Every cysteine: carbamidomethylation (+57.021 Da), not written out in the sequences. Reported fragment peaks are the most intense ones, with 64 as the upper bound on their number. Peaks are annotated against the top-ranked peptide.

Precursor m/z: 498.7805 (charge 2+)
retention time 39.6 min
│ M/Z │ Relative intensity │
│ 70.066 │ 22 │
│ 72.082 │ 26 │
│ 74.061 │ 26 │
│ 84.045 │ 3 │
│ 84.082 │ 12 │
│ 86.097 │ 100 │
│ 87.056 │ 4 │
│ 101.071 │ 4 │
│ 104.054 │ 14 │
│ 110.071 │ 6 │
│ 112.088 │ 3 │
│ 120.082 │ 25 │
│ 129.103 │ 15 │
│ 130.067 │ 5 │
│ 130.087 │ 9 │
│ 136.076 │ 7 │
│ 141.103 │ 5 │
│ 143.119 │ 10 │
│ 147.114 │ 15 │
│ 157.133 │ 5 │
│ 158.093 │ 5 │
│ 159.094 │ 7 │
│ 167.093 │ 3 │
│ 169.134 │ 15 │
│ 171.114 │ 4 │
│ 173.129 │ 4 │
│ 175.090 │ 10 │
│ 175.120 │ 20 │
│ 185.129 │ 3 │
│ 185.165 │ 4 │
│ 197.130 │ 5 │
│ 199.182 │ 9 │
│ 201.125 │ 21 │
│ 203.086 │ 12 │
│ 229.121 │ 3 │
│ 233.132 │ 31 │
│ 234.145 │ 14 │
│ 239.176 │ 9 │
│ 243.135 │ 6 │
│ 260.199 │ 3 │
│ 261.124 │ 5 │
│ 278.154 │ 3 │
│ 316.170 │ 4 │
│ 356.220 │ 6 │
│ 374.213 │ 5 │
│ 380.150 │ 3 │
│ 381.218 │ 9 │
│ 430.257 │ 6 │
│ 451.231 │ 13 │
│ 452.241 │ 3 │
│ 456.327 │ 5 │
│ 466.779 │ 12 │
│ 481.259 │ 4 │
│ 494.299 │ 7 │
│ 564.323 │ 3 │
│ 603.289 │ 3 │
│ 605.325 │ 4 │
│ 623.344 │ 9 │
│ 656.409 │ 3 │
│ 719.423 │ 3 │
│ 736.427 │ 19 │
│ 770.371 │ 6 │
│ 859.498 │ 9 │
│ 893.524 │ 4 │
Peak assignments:
86.097,imm. L/I
233.132,a2
120.082,imm. F
736.427,y6
129.103,y1-H2O
147.114,y1
234.145,y2
104.054,imm. M
84.082,imm. K-NH3
466.779,precursor-CH4SO++
381.218,y3
130.087,y1-NH3
623.344,y5
494.299,y4
243.135,int LE
356.220,int ILE
197.130,b2-CH4SO
374.213,b3
84.045,imm. E-H2O
Proposed sequence: M(+15.99)ILELFSK
Conf.: 0.99
Alternative assignments: none
Modifications: oxidation on M1
Chemical formula: C46H77N9O13S
Calculated monoisotopic mass: 995.5362 Da
Intensity explained: 48%
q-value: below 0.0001
Source protein: Glutathione S-transferase omega-1 (GSTO1, P78417)
Stretches of unproven order: M1-I2

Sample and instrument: Material from Homo sapiens was analysed. Sample conditions: material: kidney biopsy, formalin-fixed paraffin-embedded; clinical group: focal segmental glomerulosclerosis (children). The protein sample was treated with trypsin for digestion. Instrument used: Q Exactive HF. Fragmentation used: HCD.